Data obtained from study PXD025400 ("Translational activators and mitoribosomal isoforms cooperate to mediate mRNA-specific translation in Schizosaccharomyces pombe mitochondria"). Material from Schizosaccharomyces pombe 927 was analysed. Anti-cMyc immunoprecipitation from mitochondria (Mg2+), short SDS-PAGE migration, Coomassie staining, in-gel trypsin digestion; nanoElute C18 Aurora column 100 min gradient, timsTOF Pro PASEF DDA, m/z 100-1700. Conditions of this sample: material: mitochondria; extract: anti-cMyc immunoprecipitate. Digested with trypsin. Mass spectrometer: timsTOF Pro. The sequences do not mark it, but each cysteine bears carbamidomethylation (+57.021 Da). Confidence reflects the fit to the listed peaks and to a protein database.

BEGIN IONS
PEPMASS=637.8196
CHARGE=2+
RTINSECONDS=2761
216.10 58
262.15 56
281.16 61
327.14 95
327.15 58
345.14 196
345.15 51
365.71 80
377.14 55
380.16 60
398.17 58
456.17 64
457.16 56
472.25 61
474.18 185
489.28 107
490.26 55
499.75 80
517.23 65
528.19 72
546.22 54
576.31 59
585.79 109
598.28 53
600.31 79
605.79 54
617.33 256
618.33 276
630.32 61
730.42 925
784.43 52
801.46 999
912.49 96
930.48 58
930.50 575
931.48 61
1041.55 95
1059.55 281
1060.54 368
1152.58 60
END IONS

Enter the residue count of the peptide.
Its length is 11 residues.

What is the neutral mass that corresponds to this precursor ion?
Evaluating 2 × (m/z − 1.00728) gives 1273.625 Da.

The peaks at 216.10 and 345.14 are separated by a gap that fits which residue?
Difference 129.04, in line with glutamate (E) (residue mass 129.04).

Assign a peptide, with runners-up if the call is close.
1) SQEEALQNLSR [99%]

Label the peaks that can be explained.
216.10: b2, 262.15: y2, 345.14: b3, 365.71: y6++, 456.17: b4-H2O, 457.16: b4-NH3, 472.25: y4-NH3, 474.18: b4, 489.28: y4, 528.19: b5-NH3, 585.79: y10-NH3++, 600.31: y5-NH3, 617.33: y5, 730.42: y6, 784.43: y7-NH3, 801.46: y7, 912.49: y8-H2O, 930.50: y8, 1059.55: y9, 1060.54: y9 isotope